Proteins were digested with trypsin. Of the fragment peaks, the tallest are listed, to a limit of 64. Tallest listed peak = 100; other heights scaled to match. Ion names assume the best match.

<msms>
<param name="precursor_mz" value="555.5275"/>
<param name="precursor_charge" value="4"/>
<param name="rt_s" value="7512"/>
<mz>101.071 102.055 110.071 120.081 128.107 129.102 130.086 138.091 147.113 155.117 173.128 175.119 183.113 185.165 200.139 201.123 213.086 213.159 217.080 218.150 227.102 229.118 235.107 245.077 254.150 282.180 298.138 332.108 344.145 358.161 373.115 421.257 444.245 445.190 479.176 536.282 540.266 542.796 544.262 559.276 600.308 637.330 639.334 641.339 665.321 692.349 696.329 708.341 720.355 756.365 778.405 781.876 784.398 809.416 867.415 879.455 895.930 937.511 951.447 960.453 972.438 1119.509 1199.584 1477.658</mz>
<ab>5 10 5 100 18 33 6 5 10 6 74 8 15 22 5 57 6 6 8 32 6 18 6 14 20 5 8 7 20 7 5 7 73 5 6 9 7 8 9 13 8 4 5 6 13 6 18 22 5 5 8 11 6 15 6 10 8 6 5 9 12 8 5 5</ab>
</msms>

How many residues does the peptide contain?
It contains 19 residues.

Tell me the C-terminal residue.
K (lysine).

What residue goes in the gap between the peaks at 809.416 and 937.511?
The step is 128.095; lysine (K) has residue mass 128.095 and matches it.

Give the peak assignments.
147.113 → y1
218.150 → y2
444.245 → y4
559.276 → y5
696.329 → y6
809.416 → y7
937.511 → y8
542.796 → y9 2+
600.308 → y10 2+
708.341 → y12 2+
781.876 → y13 2+
895.930 → y15 2+
960.453 → y16 2+
201.123 → b2
544.262 → b5
129.102 → y1-H2O
130.086 → y1-NH3
200.139 → y2-H2O
951.447 → y16-H2O 2+
183.113 → b2-H2O
282.180 → b3-H2O
639.334 → b6-H2O
173.128 → a2
213.086 → int(DP)
217.080 → int(SE)
227.102 → int(PE)
229.118 → int(VE)
235.107 → int(FS)
245.077 → int(ED)
298.138 → int(PEA)
332.108 → int(SED)
344.145 → int(VED)
358.161 → int(EDL)
445.190 → int(TVED)
479.176 → int(FSED)
102.055 → imm E
110.071 → imm H
120.081 → imm F

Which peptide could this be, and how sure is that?
VTVEDLFSEDFKIHDPEAK
Reliability: firm

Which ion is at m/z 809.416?
The ion y7 accounts for m/z 809.416: the last 7 residues (IHDPEAK), charge 1+.

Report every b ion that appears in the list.
b2 and b5.